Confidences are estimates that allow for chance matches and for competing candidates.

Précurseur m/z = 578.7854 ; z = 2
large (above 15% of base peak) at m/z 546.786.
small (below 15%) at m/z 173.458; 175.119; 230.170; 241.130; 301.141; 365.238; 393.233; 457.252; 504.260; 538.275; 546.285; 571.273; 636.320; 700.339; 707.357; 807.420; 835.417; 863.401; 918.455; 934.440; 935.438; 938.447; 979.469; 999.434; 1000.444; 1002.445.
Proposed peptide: [+229.1629]-YGGEAQM[+15.9949]R (very likely, 90%)
Elemental formula: C45[13C]4H78N13[15N]O16S; Calculated mass: 1155.5545 Da; Mass error: +1.5 ppm; Explained intensity: 79%; Backbone bonds with an ion: 5 of 7; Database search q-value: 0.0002; Protein: Nuclear pore complex protein Nup155 (NUP155, O75694); Residues: 576-583; Taxon: Homo sapiens; Precursor neutral mass: 1155.556 Da; Stretches of unproven order: G2-E4
Explained peaks: 175.119: y1 +R, 393.233: b1 +[+229.1629]-Y, 636.320: b4 +GGE, 707.357: b5 +A, 835.417: b6 +Q, 457.252: y4-64, 700.339: y7-64, 918.455: b7-64, 365.238: a1, 807.420: a6, 546.786: precursor-64^2+, 230.170: cleaved tag

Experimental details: Sample from Homo sapiens. Sample details: material: sperm from semen; clinical group: normal. Digestion enzyme: trypsin. The instrument was Orbitrap Fusion, and the fragmentation method was HCD.